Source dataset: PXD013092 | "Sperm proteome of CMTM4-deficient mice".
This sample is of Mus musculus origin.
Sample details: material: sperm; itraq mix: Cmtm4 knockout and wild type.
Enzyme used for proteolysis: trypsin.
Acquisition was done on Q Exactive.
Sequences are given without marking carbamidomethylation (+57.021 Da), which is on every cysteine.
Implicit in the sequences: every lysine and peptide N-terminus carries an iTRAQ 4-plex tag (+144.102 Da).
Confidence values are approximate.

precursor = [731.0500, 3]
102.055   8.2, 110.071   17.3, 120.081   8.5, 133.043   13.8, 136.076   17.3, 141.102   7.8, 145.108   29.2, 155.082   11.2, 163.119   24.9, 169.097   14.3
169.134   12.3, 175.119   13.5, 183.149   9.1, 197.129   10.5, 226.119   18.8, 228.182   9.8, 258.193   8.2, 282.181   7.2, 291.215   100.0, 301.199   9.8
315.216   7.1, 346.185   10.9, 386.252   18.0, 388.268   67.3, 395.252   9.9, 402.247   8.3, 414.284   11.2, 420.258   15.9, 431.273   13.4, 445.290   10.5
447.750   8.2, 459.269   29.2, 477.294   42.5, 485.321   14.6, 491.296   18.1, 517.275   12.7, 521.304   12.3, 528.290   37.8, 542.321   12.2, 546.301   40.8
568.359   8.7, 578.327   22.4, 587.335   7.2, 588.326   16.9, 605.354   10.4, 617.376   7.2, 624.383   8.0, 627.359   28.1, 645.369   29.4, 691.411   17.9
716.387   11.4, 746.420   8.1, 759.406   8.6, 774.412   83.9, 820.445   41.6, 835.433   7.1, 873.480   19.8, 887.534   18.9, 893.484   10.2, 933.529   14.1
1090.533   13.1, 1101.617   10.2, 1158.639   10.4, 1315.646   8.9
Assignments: 291.215 = y1; 477.294 = y2; 605.354 = y3; 820.445 = y5; 933.529 = y6; 1101.617 = y8; 1158.639 = y9; 346.185 = b3; 459.269 = b4; 546.301 = b5; 645.369 = b6; 774.412 = b7; 873.480 = b8; 1090.533 = b10; 588.326 = y3-NH3; 716.387 = y4-NH3; 528.290 = b5-H2O; 627.359 = b6-H2O; 431.273 = a4; 617.376 = a6; 746.420 = a7; 141.102 = int PA-CO; 155.082 = int GP; 169.097 = int PA; 226.119 = int GPA; 282.181 = int PAL; 102.055 = immonium E; 133.043 = immonium C(cam); 145.108 = tag ion
Leading candidate: SGGLSVEVCGPALSQQWK, 0.99
Chemical formula: C90[13C]6H155N25[15N]2O29S | Theoretical neutral mass: 2190.1347 Da | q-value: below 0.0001 | Protein: Polypeptide N-acetylgalactosaminyltransferase 2 (Galnt2, Q6PB93) | Organism: Mus musculus | Measured neutral mass: 2190.128 Da | Order not fixed by the main ion series: S1-G3, P11-A12, S14-Q15